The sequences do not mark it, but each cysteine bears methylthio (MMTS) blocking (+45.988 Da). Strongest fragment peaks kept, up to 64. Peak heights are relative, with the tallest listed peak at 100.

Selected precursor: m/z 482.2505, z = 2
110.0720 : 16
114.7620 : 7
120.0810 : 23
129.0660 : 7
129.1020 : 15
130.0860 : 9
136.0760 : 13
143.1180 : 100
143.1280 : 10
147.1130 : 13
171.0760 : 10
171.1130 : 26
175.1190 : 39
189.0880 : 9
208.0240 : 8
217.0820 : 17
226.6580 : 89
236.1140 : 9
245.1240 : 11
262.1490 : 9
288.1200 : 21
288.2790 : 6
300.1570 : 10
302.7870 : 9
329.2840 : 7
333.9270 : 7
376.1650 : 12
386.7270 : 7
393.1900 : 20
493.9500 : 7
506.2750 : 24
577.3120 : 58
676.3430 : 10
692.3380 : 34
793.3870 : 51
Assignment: AVTDAIMSR (confidence 99%)
PTMs: none | Formula: C39H70N12O14S | Calculated mass: 962.4855 Da | Intensity explained: 61% | Backbone bonds with an ion: 7 of 8 | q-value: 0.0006 | Stretches of unproven order: A1-V2
Matched peaks: a2+ (143.12), b2+ (171.11), y1+ (175.12), int TD-CO (189.09), int TD (217.08), y2-NH3+ (245.12), y2+ (262.15), int TDA (288.12), int DAI (300.16), y3-NH3+ (376.17), y3+ (393.19), y4+ (506.28), y5+ (577.31), y6+ (692.34), y7+ (793.39)

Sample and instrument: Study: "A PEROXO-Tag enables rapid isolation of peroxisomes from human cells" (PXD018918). The sample comes from Homo sapiens. The study introduces a peroxisome-targeted 3XHA epitope tag (PEROXO-Tag) and an anti-HA immunoprecipitation workflow for rapid isolation of peroxisomes from HEK293T cells, characterised by proteomics. Recorded for this sample: strain: HEK293T; material: whole-cell lysate; extract: none (whole-cell digest); pool: Control-PEROXO and HA-PEROXO cells combined, high pH fractionated. Cleavage enzyme: trypsin. Instrument used: Q Exactive HF-X.